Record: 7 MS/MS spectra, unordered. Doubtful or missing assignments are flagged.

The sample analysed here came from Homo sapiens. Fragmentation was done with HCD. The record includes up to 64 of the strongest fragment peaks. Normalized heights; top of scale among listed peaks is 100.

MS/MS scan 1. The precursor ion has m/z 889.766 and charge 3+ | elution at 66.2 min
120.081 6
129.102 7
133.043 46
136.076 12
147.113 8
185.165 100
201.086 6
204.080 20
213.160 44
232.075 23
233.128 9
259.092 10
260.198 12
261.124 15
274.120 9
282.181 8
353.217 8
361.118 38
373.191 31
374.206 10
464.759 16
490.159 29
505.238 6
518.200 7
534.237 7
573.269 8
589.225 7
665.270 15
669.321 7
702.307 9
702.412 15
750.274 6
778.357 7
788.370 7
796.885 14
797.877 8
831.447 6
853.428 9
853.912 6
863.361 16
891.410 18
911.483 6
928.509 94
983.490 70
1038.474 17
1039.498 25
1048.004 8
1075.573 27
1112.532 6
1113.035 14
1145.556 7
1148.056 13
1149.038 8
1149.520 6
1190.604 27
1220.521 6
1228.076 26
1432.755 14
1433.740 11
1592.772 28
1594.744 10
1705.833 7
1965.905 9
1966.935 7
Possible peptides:
* VIC(cam)AEEPYIC(cam)KDFPETNN(deam)ILKI, low, 50%
* VIC(cam)AEEPYIC(cam)KDFPETN(deam)NILKI, low, 40%
Fragment annotation (first sequence): {"260.198": "y2+", "1432.755": "y12+", "1592.772": "y13+", "796.885": "y13++", "853.428": "y14++", "983.490": "y16++", "1048.004": "y17++", "1112.532": "y18++", "1148.056": "y19++", "1228.076": "y20++", "213.160": "b2+", "373.191": "b3+", "573.269": "b5+", "702.307": "b6+", "928.509": "y8-NH3+", "464.759": "y8-NH3++", "788.370": "y13-NH3++", "1039.498": "y17-NH3++", "185.165": "a2+", "201.086": "internal AE", "204.080": "internal C(cam)A-CO", "232.075": "internal C(cam)A", "233.128": "internal PY-CO", "259.092": "internal EE", "261.124": "internal PY", "274.120": "internal IC(cam)", "361.118": "internal C(cam)AE", "374.206": "internal PYI", "490.159": "internal C(cam)AEE", "534.237": "internal PYIC(cam)", "120.081": "imm F", "133.043": "imm C(cam)", "136.076": "imm Y", "1113.035": "y18++ isotope"}

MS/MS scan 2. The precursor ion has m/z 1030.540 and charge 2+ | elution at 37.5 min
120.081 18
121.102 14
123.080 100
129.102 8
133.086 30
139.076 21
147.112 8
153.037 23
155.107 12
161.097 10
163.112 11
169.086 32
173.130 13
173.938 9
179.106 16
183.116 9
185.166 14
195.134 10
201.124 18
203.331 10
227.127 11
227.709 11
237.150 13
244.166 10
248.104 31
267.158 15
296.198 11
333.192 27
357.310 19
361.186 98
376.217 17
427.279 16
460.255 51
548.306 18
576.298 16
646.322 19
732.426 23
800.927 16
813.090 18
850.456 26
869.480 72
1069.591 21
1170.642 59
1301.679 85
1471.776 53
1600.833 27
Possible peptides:
* (carb)-FGIVEGLMTTVHAITATQK, high, 90%
Fragment annotation: {"147.112": "y1+", "376.217": "y3+", "548.306": "y5+", "732.426": "y7+", "869.480": "y8+", "1069.591": "y10+", "1170.642": "y11+", "1301.679": "y12+", "1471.776": "y14+", "1600.833": "y15+", "800.927": "y15++", "850.456": "y16++", "248.104": "b2+", "361.186": "b3+", "460.255": "b4+", "646.322": "b6+", "129.102": "y1-H2O+", "333.192": "a3+", "201.124": "internal TV", "120.081": "imm F"}

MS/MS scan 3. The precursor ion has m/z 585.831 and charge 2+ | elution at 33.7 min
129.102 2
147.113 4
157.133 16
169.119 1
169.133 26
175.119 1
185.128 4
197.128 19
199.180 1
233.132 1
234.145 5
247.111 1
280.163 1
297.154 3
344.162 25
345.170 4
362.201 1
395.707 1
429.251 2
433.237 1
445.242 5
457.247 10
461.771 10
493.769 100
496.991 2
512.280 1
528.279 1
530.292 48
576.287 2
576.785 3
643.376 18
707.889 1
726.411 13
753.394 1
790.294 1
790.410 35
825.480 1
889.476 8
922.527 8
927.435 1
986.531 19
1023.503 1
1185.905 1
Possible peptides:
* AIPVM(ox)IPAQSK, very high, 99%
Fragment annotation: {"147.113": "y1+", "234.145": "y2+", "362.201": "y3+", "433.237": "y4+", "530.292": "y5+", "643.376": "y6+", "790.410": "y7+", "395.707": "y7++", "889.476": "y8+", "445.242": "y8++", "986.531": "y9+", "493.769": "y9++", "185.128": "b2+", "528.279": "b5+", "129.102": "y1-H2O+", "512.280": "y5-H2O+", "726.411": "y7-CH4SO+", "825.480": "y8-CH4SO+", "922.527": "y9-CH4SO+", "461.771": "y9-CH4SO++", "157.133": "a2+", "169.133": "internal PV-CO", "197.128": "internal PV", "247.111": "internal VM(ox)", "297.154": "internal PAQ", "344.162": "internal PVM(ox)", "457.247": "internal IPVM(ox)"}

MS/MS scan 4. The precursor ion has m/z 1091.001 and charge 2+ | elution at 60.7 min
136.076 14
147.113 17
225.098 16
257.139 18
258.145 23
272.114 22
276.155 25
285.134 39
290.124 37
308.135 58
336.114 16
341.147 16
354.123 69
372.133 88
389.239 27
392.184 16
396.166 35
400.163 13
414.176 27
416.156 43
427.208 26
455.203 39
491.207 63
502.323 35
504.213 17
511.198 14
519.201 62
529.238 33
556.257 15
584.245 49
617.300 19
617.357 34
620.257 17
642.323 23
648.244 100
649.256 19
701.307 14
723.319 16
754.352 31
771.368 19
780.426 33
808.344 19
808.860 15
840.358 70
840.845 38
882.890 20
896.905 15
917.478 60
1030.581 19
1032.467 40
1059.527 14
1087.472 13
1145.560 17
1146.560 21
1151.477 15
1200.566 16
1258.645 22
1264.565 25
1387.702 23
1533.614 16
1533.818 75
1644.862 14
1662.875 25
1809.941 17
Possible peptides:
* M(ox)SHFEPNEYIHYDLLEK, very high, 99%
Fragment annotation: {"147.113": "y1+", "276.155": "y2+", "389.239": "y3+", "502.323": "y4+", "617.357": "y5+", "780.426": "y6+", "917.478": "y7+", "372.133": "b3+", "519.201": "b4+", "648.244": "b5+", "701.307": "b11++", "258.145": "y2-H2O+", "308.135": "b3-CH4SO+", "354.123": "b3-H2O+", "455.203": "b4-CH4SO+", "584.245": "b5-CH4SO+", "491.207": "a4+", "341.147": "internal EPN", "392.184": "internal YDL", "396.166": "internal HFE-H2O", "414.176": "internal HFE", "416.156": "internal HYD", "504.213": "internal PNEY", "529.238": "internal IHYD", "754.352": "internal PNEYIH", "136.076": "imm Y"}

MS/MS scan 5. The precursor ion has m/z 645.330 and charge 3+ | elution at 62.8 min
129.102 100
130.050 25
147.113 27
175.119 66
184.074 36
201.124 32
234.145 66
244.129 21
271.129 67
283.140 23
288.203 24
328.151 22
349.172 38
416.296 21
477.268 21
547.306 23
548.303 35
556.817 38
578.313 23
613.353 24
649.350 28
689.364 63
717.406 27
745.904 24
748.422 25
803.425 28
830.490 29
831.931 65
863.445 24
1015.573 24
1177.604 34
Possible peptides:
* (carb)-LDGDLSLADKDVTAKDSK, very high, 99%
Fragment annotation: {"147.113": "y1+", "234.145": "y2+", "349.172": "y3+", "477.268": "y4+", "548.303": "y5+", "649.350": "y6+", "748.422": "y7+", "863.445": "y8+", "1177.604": "y11+", "689.364": "y13++", "745.904": "y14++", "803.425": "y15++", "831.931": "y16++", "129.102": "a1+", "244.129": "a2+", "201.124": "internal LS"}

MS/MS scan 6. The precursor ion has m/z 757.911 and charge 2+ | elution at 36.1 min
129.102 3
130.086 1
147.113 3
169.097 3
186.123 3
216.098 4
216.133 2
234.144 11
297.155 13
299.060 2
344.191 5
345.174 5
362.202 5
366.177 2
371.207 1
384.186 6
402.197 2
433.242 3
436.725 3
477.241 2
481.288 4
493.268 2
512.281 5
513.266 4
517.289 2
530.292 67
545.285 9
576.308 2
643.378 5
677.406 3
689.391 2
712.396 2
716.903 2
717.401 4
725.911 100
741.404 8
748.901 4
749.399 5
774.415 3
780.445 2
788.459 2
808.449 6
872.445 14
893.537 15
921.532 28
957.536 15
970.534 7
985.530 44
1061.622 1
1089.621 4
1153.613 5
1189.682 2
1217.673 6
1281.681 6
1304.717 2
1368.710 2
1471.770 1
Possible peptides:
* RM(ox)GAIPVMIPAQSK, very high, 99%
Fragment annotation: {"147.113": "y1+", "234.144": "y2+", "362.202": "y3+", "433.242": "y4+", "530.292": "y5+", "643.378": "y6+", "774.415": "y7+", "970.534": "y9+", "545.285": "b5+", "741.404": "b7+", "371.207": "b7++", "872.445": "b8+", "436.725": "b8++", "985.530": "b9+", "493.268": "b9++", "1153.613": "b11+", "1281.681": "b12+", "1368.710": "b13+", "129.102": "y1-H2O+", "130.086": "y1-NH3+", "216.133": "y2-H2O+", "344.191": "y3-H2O+", "345.174": "y3-NH3+", "512.281": "y5-H2O+", "513.266": "y5-NH3+", "481.288": "b5-CH4SO+", "677.406": "b7-CH4SO+", "808.449": "b8-CH4SO+", "921.532": "b9-CH4SO+", "1089.621": "b11-CH4SO+", "1217.673": "b12-CH4SO+", "1304.717": "b13-CH4SO+", "517.289": "a5+", "957.536": "a9+", "725.911": "parent-CH4SO++", "748.901": "parent-H2O++", "749.399": "parent-NH3++", "169.097": "internal PA", "216.098": "internal QS", "297.155": "internal PAQ", "384.186": "internal PAQS"}

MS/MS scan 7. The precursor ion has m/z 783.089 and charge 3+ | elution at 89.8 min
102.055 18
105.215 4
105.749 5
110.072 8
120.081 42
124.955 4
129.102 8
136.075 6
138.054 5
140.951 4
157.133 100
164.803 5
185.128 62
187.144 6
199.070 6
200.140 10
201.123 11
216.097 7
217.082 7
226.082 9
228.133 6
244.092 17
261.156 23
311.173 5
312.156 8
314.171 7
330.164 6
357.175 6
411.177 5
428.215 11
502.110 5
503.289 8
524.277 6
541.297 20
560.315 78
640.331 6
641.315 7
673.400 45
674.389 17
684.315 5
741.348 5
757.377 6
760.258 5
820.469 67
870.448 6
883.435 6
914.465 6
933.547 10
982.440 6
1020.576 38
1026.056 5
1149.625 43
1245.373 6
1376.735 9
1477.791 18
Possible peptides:
* AIENIDTLTNLESLFLGKN(deam)KI, low, 40%
* AIENIDTLTN(deam)LESLFLGKNKI, very low, 35%
* AIENIDTLTNLESLFLGKNKI with an M+1 precursor, very low, 10%
Fragment annotation (first sequence): {"185.128": "b2+", "314.171": "b3+", "428.215": "b4+", "541.297": "b5+", "757.377": "b7+", "870.448": "b8+", "524.277": "b5-NH3+", "157.133": "a2+", "312.156": "internal IDT-H2O", "330.164": "internal IDT", "357.175": "internal IEN", "102.055": "imm E", "120.081": "imm F"}